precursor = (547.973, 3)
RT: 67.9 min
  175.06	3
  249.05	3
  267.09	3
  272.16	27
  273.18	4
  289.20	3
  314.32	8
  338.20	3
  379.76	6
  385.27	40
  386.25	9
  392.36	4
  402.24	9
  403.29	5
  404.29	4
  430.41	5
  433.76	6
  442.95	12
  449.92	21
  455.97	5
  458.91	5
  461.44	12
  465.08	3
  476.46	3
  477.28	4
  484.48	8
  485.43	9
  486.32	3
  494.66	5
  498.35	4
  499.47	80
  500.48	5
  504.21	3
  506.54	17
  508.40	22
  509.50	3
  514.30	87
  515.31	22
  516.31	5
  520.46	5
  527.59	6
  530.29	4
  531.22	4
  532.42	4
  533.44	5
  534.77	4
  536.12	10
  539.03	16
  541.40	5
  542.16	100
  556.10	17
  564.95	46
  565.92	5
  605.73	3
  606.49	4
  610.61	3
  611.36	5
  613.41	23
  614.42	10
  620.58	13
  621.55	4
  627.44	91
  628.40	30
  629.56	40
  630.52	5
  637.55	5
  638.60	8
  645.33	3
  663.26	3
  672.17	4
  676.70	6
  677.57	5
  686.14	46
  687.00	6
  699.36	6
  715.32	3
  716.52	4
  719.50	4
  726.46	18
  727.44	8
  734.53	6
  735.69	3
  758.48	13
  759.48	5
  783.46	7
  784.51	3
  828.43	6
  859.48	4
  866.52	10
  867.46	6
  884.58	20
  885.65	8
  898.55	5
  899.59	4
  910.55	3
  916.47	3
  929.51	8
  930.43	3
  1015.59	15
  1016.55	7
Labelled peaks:
272.16: y2
514.30: y4
627.44: y5
758.48: y6
859.48: y7
916.47: y8
484.48: b4
613.41: b5
726.46: b6
783.46: b7
884.58: b8
442.95: b8^2
1015.59: b9
508.40: b9^2
564.95: b10^2
686.14: b12^2
449.92: y8-H2O^2
506.54: y9-H2O^2
866.52: b8-H2O
499.47: b9-H2O^2
556.10: b10-H2O^2
385.27: y3 or b3
620.58: b11-H2O^2 or y11-H2O^2
629.56: y11^2 or b11^2
542.16: precursor-H2O^3
614.42: b5 isotope
628.40: y5 isotope
727.44: b6 isotope
759.48: y6 isotope
784.51: b7 isotope
885.65: b8 isotope
1016.55: b9 isotope
Assignment: RIDVEIGTMIELPR - secure
Molecular formula: C71H124N20O22S
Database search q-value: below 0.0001
Neutral mass: 1640.897 Da
Order taken from the database: R1-V4, E11-L12, P13-R14

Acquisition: The sample is from Cutibacterium granulosum DSM 20700. Protease for the digest: trypsin. Recorded with CID fragmentation (instrument: Orbitrap Fusion Lumos). Fragment m/z values are accurate only to about 0.5.